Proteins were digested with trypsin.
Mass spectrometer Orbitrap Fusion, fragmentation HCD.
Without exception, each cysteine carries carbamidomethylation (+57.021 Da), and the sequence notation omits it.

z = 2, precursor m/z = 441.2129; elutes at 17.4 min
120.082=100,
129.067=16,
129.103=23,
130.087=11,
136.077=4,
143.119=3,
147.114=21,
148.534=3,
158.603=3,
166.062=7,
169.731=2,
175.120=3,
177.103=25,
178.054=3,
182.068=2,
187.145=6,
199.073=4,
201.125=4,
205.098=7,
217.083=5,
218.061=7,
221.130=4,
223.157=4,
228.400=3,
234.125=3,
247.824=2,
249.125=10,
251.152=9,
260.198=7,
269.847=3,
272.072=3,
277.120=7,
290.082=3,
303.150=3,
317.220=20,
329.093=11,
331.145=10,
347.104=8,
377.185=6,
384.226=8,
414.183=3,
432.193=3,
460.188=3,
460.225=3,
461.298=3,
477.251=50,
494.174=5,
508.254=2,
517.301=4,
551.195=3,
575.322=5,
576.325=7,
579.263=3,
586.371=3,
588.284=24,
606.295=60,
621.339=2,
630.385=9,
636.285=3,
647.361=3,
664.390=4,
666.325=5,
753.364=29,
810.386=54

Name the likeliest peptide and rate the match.
AGFECGLK (very high)

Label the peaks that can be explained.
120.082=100 immonium F,
129.067=16 b2,
129.103=23 y1-H2O,
130.087=11 y1-NH3,
136.077=4 none,
143.119=3 none,
147.114=21 y1,
148.534=3 none,
158.603=3 none,
166.062=7 none,
169.731=2 none,
175.120=3 none,
177.103=25 int GF-CO,
178.054=3 none,
182.068=2 none,
187.145=6 none,
199.073=4 none,
201.125=4 none,
205.098=7 int GF,
217.083=5 none,
218.061=7 int CG,
221.130=4 none,
223.157=4 none,
228.400=3 none,
234.125=3 none,
247.824=2 none,
249.125=10 int FE-CO,
251.152=9 none,
260.198=7 y2,
269.847=3 none,
272.072=3 int EC-H2O,
277.120=7 int FE,
290.082=3 int EC,
303.150=3 none,
317.220=20 y3,
329.093=11 int ECG-H2O,
331.145=10 int CGL,
347.104=8 int ECG,
377.185=6 y6++,
384.226=8 none,
414.183=3 none,
432.193=3 none,
460.188=3 int ECGL,
460.225=3 y4-NH3,
461.298=3 none,
477.251=50 y4,
494.174=5 int GFEC,
508.254=2 none,
517.301=4 none,
551.195=3 none,
575.322=5 none,
576.325=7 none,
579.263=3 none,
586.371=3 none,
588.284=24 y5-H2O,
606.295=60 y5,
621.339=2 none,
630.385=9 none,
636.285=3 none,
647.361=3 none,
664.390=4 none,
666.325=5 none,
753.364=29 y6,
810.386=54 y7

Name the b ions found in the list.
b2.

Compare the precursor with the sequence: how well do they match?
The calculated m/z is 441.2129, so the error is 0.0 ppm.

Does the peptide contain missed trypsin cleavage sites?
None were missed.